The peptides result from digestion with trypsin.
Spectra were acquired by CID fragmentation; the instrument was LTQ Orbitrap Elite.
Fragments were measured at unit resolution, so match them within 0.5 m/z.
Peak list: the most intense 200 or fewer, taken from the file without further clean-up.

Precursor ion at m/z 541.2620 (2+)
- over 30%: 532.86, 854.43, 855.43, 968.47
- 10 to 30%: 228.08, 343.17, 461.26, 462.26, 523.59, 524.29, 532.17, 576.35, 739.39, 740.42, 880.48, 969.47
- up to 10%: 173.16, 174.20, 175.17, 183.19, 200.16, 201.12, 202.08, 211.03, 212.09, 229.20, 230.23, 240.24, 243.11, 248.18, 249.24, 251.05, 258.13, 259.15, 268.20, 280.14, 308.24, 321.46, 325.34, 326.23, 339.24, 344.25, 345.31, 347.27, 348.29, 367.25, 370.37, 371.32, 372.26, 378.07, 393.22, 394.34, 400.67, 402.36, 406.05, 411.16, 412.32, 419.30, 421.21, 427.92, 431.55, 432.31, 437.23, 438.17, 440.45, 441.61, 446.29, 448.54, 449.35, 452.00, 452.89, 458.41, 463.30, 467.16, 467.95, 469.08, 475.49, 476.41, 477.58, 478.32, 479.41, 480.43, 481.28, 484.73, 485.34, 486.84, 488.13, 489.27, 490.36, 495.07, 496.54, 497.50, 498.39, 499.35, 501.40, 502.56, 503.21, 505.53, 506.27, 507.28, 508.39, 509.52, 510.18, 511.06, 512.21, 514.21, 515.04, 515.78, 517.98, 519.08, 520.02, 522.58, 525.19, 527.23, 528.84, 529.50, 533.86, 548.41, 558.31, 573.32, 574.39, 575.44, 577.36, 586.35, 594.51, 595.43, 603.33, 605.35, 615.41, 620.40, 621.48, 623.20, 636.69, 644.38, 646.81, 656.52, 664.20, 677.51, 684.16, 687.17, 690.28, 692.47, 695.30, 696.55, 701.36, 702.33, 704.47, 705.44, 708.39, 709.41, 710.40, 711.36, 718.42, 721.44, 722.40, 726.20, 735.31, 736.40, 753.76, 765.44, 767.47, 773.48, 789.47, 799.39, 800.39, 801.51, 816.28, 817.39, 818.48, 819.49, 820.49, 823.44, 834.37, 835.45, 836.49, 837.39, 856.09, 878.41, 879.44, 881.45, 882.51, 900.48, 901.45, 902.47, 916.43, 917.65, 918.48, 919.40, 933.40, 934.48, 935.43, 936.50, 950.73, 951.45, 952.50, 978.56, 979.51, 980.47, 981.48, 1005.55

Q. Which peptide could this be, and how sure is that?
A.
  INDYNDVTK	99%

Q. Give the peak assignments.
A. 854.43 -> y7, 855.43 -> y7+i, 968.47 -> y8, 739.39 -> y6, 576.35 -> y5, 532.17 -> prec-H2O(2+), 228.08 -> b2, 343.17 -> b3, 969.47 -> y8+i, 740.42 -> y6+i, 462.26 -> y4, 248.18 -> y2, 484.73 -> y8(2+), 951.45 -> y8-NH3, 577.36 -> y5+i, 506.27 -> b4, 347.27 -> y3, 817.39 -> b7-NH3, 952.50 -> y8-NH3+i, 918.48 -> b8-NH3, 735.31 -> b6, 489.27 -> b4-NH3, 834.37 -> b7, 935.43 -> b8, 603.33 -> b5-NH3, 326.23 -> b3-NH3, 818.48 -> b7-NH3+i, 736.40 -> b6+i, 919.40 -> b8-NH3+i, 936.50 -> b8+i, 463.30 -> y4+i, 507.28 -> b4+i

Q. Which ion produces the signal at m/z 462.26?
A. m/z 462.26 is assigned as y4, that is, the last 4 residues (DVTK), charge 1+.